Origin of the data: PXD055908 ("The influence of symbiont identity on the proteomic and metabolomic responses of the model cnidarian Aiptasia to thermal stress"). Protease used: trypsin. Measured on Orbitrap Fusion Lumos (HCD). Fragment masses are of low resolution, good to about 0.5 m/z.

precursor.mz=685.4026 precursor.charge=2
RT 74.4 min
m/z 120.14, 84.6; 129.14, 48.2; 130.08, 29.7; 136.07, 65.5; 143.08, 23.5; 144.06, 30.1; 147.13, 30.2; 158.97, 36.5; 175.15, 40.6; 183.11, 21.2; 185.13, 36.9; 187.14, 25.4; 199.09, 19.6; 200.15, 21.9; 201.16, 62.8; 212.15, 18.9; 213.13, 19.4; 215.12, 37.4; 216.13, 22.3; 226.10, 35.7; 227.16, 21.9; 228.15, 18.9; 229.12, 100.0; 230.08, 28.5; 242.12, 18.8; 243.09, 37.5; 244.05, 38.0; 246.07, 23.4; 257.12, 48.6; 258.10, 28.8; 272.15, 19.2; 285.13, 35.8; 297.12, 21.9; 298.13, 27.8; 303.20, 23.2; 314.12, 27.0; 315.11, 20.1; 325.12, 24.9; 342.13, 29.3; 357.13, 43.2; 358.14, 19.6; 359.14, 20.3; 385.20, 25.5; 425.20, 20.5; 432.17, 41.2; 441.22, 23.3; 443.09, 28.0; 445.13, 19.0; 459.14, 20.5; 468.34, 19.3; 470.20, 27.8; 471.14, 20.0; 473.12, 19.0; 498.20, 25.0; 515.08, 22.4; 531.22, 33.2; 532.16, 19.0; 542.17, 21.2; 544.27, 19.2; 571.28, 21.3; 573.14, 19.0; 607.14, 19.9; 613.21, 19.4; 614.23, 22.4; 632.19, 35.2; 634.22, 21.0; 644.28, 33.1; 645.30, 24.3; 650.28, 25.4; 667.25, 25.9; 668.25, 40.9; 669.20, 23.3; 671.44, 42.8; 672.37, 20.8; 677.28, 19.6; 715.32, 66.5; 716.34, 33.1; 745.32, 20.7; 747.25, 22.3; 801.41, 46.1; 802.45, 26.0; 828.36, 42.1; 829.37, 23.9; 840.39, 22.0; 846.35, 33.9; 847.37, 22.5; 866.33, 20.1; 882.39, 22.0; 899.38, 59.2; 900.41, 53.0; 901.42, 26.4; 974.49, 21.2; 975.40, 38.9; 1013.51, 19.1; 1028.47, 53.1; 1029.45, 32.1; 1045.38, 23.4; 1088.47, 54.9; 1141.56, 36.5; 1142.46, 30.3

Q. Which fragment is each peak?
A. 147.13 -> y1; 246.07 -> y2; 432.17 -> y4; 531.22 -> y5; 644.28 -> y6; 715.32 -> y7; 828.36 -> y8; 899.38 -> y9; 1028.47 -> y10; 1141.56 -> y11; 571.28 -> y11^2; 229.12 -> b2; 342.13 -> b3; 471.14 -> b4; 542.17 -> b5; 882.39 -> y9-NH3; 314.12 -> a3; 443.09 -> a4; 716.34 -> y7 M+1; 829.37 -> y8 M+1; 1029.45 -> y10 M+1; 1142.46 -> y11 M+1

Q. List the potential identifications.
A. VEIEAIAIVGEVK
Confidence in the match: secure
Lower-ranked matches: nothing close

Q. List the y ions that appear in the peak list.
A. y1, y2, y4, y5, y6, y7, y8, y9, y10 and y11.

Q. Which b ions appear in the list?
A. b2, b3, b4 and b5.